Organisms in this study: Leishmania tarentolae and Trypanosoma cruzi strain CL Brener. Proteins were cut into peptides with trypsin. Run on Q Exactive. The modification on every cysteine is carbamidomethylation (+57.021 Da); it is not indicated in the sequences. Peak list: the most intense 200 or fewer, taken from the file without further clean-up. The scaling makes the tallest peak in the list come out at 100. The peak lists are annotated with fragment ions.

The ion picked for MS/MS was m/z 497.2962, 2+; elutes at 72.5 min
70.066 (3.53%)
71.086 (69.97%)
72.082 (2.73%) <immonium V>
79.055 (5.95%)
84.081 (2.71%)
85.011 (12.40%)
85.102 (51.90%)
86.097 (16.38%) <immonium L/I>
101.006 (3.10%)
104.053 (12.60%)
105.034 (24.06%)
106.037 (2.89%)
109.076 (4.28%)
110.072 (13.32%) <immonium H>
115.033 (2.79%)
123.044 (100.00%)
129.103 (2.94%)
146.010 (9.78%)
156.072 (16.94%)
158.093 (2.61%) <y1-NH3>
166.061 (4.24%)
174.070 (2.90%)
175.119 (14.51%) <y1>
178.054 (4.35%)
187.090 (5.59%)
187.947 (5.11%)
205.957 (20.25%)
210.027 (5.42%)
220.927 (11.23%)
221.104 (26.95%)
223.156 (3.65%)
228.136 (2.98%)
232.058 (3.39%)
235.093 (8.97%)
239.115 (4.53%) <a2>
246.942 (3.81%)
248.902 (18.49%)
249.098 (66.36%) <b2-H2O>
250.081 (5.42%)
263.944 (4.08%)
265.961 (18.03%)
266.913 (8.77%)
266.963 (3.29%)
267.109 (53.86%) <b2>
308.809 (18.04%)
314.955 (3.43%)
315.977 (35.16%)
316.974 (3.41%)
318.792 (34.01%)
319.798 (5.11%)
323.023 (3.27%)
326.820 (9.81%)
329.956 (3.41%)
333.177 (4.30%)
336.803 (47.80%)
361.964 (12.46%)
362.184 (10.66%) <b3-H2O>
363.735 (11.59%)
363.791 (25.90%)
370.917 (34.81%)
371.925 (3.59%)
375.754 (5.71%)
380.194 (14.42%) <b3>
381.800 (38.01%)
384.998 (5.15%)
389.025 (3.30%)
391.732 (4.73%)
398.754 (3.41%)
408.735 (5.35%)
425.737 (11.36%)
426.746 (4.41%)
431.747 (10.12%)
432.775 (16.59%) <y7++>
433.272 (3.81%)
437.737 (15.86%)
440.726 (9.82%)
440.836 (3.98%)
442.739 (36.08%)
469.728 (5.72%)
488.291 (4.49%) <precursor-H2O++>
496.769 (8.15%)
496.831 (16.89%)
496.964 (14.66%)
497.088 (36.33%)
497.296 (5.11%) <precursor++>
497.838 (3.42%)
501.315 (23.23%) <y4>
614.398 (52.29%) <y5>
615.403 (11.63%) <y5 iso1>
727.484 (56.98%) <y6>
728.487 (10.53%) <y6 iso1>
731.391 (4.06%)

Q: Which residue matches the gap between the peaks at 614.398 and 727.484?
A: Observed 113.086, residue mass 113.084, matched to leucine or isoleucine (L/I).

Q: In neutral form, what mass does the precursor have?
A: The value is 992.578 Da, the product of (m/z − 1.00728) and 2.

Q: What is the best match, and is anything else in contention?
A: EHILNVLR (prob. 99%)

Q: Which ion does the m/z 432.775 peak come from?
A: For m/z 432.775, the assignment is y7++: the last 7 residues (HILNVLR), charge 2+.

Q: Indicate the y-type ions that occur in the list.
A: y1, y4, y5, y6 and y7.